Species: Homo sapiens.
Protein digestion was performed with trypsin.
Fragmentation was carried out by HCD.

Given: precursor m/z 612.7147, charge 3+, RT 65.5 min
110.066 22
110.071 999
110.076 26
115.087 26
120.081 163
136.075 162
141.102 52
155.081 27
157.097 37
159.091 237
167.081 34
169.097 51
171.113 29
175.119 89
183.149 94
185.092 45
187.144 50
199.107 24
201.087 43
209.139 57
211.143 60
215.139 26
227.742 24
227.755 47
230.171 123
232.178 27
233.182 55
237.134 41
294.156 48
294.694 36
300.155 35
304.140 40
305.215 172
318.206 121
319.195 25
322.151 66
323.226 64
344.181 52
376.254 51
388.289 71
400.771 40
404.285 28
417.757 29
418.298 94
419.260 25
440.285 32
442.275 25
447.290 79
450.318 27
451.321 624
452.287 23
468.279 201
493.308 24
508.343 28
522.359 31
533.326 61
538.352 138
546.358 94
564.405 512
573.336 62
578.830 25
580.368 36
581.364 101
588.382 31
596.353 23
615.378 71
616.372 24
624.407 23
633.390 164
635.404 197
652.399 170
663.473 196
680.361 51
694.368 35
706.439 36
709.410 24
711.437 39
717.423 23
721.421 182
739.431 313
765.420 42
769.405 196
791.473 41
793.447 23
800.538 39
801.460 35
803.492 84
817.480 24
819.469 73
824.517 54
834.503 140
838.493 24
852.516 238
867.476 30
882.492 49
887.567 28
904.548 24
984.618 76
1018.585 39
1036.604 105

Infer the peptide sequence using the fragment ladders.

The precursor is at m/z 612.7147, its charge is 3+, and its neutral mass is 1835.122 Da.

y ladder, starting at 19.018 for water plus a proton, read from the C-terminus:
y1 451.321: +432.303 = K(+304.21)
y2 564.405: +113.084 = L/I
y3 663.473: +99.068 = V
y4 800.538: +137.065 = H
y5 887.567: +87.029 = S
y6 984.618: +97.051 = P
From the final y ion to the whole peptide (MH+): 851.51 = a gap of unknown composition

b series (read from the N-terminus; start 1.007, a proton):
b1 468.279: +467.272 = Y with the terminal +304.21
b2 581.364: +113.085 = L/I
b3 652.399: +71.035 = A
b4 739.431: +87.032 = S
b5 852.516: +113.085 = L/I
b7 1036.604: +184.088 = maybe P + S; order not shown

Peptide match (tmtpro)-YLASLPSHVLK(tmtpro); calc. mass 1835.117 Da. The mass differences alone cannot distinguish L from I.

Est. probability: 99%
Ion assignments: {"immonium H": 110.071, "immonium Y": 136.075, "internal-PS-CO": 157.097, "internal-PS-H2O": 167.081, "internal-LP-CO": 183.149, "internal-PS": 185.092, "internal-HV-CO": 209.139, "internal-LP": 211.143, "internal-HV": 237.134, "internal-PSH-H2O": 304.140, "cleaved tag": 305.215, "internal-PSH": 322.151, "y4²⁺": 400.771, "y9³⁺": 419.260, "a1": 440.285, "y1": 451.321, "b1": 468.279, "y2": 564.405, "b2": 581.364, "a3": 624.407, "b3": 652.399, "y3": 663.473, "a4": 711.437, "b4-H2O": 721.421, "b4": 739.431, "y4": 800.538, "a5": 824.517, "b5-H2O": 834.503, "b5": 852.516, "y5": 887.567, "y6": 984.618, "b7-H2O": 1018.585, "b7": 1036.604}
Likely interfering peptide: (tmtpro)-AAVSWLTPAPSK(tmtpro), 3+, precursor 612.70. Ions: b2 447.290, y2 538.352, b3 546.358, b4 633.390, y3 635.404, y4 706.439, y5 803.492, b5 819.469, y6 904.548